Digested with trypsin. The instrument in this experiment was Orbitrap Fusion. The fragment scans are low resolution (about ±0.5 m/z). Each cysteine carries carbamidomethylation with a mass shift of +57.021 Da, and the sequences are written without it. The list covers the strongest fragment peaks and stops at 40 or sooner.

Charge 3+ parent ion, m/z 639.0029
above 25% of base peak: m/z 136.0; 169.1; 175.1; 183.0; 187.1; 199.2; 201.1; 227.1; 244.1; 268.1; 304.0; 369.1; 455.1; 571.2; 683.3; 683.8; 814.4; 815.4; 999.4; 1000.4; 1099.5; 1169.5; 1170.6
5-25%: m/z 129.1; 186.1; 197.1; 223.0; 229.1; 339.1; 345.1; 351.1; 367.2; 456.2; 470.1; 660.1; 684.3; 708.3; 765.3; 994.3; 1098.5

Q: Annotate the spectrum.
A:
129.1  y1-H2O
136.0  imm Y
201.1  a2
227.1  y2-NH3
229.1  b2
244.1  y2
345.1  y3
367.2  y10^3
369.1  b4-H2O
660.1  y5
683.8  y13^2
765.3  y14^2
814.4  y7
815.4  y7 13C
999.4  y9
1098.5  y10
1169.5  y11

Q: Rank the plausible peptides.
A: EVASYPVAVGKPGWETPK - firm, 99%